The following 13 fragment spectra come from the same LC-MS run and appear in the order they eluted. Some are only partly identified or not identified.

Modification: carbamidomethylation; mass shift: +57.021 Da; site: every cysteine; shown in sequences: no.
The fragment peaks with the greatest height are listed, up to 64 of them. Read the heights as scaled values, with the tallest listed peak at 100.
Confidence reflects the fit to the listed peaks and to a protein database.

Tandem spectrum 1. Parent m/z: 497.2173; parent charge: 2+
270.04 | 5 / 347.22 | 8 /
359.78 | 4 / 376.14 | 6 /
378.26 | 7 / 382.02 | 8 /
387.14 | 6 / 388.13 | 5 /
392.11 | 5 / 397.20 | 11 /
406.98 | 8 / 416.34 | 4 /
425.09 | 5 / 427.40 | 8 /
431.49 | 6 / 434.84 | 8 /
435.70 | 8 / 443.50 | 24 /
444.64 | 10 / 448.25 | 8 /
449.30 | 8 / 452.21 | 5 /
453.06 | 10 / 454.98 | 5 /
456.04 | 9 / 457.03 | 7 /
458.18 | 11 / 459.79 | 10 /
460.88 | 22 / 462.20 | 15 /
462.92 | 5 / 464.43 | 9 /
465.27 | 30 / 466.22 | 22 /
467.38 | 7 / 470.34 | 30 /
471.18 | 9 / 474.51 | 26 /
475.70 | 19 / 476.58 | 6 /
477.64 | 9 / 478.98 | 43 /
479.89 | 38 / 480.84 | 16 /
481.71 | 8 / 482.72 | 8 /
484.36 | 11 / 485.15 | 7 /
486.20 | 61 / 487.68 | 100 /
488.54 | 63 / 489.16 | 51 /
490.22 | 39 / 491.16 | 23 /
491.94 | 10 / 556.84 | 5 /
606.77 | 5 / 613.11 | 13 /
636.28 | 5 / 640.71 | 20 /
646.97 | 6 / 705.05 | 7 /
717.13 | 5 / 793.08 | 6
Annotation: no assignments
Call: unidentified

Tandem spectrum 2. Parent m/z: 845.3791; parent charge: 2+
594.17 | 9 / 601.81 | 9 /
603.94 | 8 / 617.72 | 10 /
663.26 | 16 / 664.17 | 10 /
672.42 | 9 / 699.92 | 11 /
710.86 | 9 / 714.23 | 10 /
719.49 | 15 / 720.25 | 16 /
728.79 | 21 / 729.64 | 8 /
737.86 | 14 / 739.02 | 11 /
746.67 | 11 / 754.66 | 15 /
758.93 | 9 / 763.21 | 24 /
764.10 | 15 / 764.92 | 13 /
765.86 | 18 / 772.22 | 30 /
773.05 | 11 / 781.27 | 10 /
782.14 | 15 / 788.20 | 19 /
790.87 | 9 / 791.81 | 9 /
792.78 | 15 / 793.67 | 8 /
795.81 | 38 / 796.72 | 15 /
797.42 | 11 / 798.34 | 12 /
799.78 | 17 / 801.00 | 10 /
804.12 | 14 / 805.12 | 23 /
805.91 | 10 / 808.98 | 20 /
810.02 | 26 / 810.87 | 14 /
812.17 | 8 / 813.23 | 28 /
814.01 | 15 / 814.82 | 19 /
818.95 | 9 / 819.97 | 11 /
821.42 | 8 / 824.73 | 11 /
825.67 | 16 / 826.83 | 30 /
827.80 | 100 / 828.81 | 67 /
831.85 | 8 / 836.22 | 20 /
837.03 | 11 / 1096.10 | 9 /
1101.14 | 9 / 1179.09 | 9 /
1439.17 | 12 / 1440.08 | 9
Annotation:
b6: 594.17
b8-18 or y6-17: 720.25
b15^2+ or y15-18^2+: 772.22
Call: QHGASLGSSQQDM[Oxidation]ISQ, probability 0.45

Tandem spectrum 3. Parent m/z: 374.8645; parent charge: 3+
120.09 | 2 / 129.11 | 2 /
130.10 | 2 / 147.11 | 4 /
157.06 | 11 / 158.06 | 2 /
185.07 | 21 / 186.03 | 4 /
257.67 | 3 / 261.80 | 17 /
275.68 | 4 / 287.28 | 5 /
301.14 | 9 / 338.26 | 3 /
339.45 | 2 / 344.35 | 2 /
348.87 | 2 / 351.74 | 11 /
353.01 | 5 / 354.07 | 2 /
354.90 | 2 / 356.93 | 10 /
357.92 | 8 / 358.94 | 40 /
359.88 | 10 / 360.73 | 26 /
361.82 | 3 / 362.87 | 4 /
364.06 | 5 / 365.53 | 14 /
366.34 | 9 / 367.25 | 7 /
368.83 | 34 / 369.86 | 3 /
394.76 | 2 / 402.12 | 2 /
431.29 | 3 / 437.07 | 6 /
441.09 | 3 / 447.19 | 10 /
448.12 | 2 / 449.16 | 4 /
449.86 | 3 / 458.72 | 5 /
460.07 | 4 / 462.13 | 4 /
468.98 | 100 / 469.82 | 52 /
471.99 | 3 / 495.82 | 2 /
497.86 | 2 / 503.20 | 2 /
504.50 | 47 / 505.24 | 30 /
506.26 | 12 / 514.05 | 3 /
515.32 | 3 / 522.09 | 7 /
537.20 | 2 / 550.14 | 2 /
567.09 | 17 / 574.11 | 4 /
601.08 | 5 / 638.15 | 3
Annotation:
y4: 522.09
y8^2+: 505.24
b4: 514.05
b5: 601.08
b5^2+: 301.14
y3-18: 356.93
b6-18^2+: 365.53
y4^2+ or y2: 261.80
p-18^3+: 368.83
Call: LREDSFLDK, probability 0.60

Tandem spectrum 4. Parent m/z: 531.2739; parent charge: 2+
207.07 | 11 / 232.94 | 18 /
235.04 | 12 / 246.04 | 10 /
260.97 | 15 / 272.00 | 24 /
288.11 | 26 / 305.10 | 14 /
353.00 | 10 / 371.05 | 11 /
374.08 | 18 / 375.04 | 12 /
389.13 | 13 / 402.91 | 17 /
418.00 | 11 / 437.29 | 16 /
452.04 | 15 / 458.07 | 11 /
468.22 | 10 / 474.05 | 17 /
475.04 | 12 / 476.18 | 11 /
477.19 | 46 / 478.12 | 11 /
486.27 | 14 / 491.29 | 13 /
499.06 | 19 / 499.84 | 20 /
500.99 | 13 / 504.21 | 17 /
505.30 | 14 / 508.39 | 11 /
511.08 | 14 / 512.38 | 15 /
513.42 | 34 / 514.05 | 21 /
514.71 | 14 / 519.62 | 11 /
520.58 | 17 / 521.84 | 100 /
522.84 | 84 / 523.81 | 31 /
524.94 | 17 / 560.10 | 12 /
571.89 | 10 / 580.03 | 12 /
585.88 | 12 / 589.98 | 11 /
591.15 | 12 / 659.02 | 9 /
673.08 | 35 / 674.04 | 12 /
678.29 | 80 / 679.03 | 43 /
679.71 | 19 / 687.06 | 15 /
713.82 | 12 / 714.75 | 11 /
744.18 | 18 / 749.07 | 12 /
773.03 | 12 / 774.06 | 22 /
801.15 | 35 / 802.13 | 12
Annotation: no assignments
Call: none found

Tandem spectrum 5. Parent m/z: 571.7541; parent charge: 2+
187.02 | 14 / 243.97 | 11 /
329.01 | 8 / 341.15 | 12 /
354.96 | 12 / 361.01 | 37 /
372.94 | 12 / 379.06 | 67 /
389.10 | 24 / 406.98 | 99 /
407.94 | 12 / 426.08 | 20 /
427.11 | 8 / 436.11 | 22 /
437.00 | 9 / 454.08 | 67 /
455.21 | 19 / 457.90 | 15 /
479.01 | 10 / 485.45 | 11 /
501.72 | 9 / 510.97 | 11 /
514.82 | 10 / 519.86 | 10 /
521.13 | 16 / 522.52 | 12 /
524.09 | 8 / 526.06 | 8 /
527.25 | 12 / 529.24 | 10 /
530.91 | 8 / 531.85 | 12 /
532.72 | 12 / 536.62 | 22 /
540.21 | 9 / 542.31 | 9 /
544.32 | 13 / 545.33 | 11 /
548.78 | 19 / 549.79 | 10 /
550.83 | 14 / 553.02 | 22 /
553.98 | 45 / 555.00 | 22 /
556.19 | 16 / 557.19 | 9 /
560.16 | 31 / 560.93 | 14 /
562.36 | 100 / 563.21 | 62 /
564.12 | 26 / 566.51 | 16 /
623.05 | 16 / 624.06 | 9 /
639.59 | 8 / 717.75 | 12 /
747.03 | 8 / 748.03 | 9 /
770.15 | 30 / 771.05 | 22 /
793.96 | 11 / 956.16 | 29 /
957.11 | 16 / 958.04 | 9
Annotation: no assignments
Call: no confident match

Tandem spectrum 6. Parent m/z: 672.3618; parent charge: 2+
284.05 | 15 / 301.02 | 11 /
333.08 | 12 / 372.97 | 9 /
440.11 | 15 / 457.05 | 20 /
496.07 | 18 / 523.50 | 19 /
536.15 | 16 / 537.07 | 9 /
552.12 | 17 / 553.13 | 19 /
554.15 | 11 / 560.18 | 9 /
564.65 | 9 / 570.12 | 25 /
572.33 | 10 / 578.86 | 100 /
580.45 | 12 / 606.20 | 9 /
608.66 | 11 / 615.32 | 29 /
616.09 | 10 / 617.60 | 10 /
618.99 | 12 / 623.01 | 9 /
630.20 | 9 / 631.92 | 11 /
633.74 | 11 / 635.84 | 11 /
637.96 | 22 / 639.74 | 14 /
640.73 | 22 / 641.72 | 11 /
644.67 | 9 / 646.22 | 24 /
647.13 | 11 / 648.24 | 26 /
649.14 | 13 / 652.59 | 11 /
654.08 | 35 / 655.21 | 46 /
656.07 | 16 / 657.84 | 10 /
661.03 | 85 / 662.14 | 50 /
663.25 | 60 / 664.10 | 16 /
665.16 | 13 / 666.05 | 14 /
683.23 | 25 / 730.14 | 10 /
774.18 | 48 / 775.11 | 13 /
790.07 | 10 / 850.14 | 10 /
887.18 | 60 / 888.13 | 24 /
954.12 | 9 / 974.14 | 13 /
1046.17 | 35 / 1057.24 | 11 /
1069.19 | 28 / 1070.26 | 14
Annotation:
y6: 661.03
y7: 774.18
y8: 887.18
y11^2+: 564.65
b5: 457.05
b6: 570.12
b7: 683.23
b5-17: 440.11
b6-18: 552.12
b6-17: 553.13
p-18^2+: 663.25
y7 M+1: 775.11
y8 M+1: 888.13
Call: TNAGILLPESSNK, probability 0.65

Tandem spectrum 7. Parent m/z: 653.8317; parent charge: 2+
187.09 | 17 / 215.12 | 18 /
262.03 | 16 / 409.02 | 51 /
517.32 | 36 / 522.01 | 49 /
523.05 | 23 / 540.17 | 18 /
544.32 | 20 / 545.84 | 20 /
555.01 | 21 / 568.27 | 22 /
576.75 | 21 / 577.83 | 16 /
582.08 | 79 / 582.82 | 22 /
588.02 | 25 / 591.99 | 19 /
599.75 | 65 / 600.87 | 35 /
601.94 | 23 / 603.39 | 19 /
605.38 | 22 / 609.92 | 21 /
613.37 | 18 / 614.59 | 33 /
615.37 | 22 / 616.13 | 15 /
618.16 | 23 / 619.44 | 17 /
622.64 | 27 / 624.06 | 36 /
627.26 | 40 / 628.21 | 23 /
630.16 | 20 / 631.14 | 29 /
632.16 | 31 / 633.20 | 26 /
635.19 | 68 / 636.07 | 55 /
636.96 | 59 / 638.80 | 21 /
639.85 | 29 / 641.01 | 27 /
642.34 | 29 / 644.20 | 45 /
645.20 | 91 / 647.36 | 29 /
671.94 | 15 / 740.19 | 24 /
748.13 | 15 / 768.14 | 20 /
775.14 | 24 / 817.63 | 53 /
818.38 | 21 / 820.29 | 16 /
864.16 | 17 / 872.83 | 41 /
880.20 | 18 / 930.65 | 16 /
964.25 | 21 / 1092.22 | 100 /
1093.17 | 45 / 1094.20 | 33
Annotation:
y2: 262.03
y3: 409.02
y4: 522.01
y5: 635.19
y6: 748.13
y9: 1092.22
y10^2+: 603.39
b2: 215.12
y5-17: 618.16
b7-17: 768.14
b8-18: 880.20
a2: 187.09
y4 M+1: 523.05
y9 M+1: 1093.17
Call: TIDNDILLM[Oxidation]DK, probability 0.70

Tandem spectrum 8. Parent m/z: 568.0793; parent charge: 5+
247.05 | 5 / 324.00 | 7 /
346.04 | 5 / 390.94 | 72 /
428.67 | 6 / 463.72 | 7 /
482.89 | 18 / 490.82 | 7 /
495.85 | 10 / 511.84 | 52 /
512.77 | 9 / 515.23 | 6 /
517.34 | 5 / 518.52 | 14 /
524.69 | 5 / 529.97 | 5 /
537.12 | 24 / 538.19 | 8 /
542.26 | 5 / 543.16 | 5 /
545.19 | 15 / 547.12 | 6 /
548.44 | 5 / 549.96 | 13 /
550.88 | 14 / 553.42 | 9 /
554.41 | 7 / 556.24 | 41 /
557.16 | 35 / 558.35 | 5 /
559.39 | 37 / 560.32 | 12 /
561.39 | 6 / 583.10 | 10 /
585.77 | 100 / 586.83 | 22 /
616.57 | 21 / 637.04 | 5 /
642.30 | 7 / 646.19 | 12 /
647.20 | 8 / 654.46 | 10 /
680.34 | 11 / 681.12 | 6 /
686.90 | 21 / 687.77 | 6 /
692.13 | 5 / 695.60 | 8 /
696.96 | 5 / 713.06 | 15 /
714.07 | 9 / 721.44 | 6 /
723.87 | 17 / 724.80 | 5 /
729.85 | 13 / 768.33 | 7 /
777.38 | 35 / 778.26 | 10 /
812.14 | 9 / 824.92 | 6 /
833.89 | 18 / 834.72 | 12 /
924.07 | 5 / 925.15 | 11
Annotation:
y11^2+: 585.77
y13^2+: 723.87
y17^2+: 924.07
y17^3+: 616.57
b9^2+: 495.85
b14^2+: 777.38
b15^2+: 833.89
y15^3+ or b10^2+: 545.19
Call: ADVHEPEVIVDSVYLPPGPDHNSHGR, probability 0.90
Calculated mass: 2835.3576 Da
Precursor mass error: +0.9 ppm
Cleavages seen: 4 of 25

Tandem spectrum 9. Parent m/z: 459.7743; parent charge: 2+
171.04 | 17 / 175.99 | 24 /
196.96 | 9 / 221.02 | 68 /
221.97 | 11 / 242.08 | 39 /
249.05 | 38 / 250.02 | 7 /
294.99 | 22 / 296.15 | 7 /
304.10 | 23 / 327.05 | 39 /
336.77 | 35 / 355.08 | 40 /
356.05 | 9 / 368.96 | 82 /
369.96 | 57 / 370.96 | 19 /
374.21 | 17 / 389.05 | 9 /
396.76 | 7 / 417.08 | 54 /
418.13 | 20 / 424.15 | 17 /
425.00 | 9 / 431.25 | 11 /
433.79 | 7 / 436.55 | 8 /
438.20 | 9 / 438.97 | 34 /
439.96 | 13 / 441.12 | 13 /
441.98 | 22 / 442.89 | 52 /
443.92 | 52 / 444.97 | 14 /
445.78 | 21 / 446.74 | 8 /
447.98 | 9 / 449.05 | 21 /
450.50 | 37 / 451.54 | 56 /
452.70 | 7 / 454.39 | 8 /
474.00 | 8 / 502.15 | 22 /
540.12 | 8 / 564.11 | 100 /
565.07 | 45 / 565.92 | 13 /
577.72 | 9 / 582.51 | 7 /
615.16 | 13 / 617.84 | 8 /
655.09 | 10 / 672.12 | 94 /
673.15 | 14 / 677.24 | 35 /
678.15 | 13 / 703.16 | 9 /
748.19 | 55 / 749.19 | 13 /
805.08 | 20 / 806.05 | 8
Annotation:
y2: 304.10
y3: 417.08
y5: 677.24
y6: 748.19
y7^2+: 431.25
b2: 171.04
b3: 242.08
b4: 389.05
b5: 502.15
b6: 615.16
p-18^2+: 450.50
y3 M+1: 418.13
y5 M+1: 678.15
y6 M+1: 749.19
Call: GLAFLLER, probability 0.75

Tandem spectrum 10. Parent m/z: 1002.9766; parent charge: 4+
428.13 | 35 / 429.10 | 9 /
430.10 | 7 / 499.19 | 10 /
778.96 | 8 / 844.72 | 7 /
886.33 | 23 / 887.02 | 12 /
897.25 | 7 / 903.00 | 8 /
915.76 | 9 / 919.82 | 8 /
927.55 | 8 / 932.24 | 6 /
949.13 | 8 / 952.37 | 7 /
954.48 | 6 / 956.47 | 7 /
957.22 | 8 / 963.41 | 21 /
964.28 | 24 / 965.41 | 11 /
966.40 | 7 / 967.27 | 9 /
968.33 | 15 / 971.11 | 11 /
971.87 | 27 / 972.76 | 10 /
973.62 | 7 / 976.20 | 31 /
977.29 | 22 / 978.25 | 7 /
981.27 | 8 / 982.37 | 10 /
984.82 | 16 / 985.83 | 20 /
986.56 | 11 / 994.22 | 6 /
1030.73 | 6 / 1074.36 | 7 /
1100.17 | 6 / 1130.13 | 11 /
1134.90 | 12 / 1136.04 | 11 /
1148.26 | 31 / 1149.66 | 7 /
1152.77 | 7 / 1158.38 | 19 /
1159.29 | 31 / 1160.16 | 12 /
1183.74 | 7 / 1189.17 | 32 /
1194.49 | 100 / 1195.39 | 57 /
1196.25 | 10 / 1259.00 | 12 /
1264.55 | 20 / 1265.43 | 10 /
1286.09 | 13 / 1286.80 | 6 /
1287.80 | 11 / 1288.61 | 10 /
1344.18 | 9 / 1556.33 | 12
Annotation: no assignments
Call: no confident match

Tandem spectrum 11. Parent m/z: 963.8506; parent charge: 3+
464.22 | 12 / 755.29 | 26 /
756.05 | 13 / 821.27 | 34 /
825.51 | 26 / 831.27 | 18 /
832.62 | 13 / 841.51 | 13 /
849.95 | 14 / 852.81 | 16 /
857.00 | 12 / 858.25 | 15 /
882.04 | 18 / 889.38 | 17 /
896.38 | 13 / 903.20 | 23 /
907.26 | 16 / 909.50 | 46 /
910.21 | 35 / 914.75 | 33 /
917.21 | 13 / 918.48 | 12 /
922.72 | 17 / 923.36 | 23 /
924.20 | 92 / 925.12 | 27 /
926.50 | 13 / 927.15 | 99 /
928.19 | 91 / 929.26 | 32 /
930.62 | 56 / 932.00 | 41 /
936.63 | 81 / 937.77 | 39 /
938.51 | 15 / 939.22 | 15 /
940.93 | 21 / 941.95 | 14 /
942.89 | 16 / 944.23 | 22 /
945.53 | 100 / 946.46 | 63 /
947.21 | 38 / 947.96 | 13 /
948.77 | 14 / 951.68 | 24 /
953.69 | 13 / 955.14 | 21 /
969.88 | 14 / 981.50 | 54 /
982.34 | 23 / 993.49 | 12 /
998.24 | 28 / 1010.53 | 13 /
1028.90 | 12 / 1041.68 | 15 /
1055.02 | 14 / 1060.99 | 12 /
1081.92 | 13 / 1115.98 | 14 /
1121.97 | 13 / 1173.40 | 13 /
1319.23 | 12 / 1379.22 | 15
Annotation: no assignments
Call: unknown

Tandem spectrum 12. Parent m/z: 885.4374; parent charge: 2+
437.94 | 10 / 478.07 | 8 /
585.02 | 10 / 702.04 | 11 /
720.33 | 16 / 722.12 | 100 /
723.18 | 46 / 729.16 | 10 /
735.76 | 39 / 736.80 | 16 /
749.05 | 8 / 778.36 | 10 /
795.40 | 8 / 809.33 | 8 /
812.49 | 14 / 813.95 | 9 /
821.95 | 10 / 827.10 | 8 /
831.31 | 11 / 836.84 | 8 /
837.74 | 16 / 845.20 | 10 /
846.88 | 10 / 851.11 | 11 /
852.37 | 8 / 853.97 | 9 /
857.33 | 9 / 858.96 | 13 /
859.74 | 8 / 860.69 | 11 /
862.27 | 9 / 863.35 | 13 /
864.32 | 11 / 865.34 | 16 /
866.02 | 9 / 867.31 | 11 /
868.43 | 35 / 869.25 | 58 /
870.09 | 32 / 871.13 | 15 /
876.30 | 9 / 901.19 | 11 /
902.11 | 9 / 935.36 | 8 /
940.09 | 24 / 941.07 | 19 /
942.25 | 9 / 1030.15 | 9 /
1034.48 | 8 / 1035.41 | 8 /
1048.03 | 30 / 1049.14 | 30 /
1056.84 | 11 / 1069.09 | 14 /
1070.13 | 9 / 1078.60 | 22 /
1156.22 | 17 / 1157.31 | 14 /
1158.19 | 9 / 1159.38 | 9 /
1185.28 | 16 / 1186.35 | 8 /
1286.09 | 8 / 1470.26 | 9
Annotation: no assignments
Call: unidentified

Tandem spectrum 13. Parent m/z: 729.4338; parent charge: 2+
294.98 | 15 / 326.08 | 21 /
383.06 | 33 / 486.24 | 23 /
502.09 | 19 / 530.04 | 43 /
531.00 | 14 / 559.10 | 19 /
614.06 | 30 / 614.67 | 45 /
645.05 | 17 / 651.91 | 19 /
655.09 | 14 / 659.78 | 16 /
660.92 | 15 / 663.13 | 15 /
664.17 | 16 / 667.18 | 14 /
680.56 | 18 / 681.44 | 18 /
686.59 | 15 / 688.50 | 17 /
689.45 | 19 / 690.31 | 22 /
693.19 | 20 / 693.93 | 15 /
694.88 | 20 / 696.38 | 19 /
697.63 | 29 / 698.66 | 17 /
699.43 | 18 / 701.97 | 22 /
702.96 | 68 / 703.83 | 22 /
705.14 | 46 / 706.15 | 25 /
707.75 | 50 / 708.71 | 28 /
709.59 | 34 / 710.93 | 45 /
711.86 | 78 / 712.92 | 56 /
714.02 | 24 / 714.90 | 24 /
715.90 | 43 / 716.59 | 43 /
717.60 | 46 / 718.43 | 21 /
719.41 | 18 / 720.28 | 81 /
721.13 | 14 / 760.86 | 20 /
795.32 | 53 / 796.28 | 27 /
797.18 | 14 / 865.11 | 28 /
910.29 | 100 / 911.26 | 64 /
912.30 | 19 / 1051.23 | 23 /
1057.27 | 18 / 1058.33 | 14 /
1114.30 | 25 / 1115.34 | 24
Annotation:
y4: 486.24
y7: 795.32
y8: 910.29
y10: 1114.30
y11^2+: 614.67
b6: 663.13
b3-18: 326.08
b4-18: 383.06
b5-18: 530.04
b6-18: 645.05
y9 or a10: 1057.27
p-18^2+: 720.28
b5-18 M+1: 531.00
y7 M+1: 796.28
y8 M+1: 911.26
Call: ETLGFDPVILLLK, probability 0.70

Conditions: Proteolysis was carried out with trypsin. MS/MS fragmentation: CID. Low-resolution MS/MS; allow 0.5 m/z on fragment masses.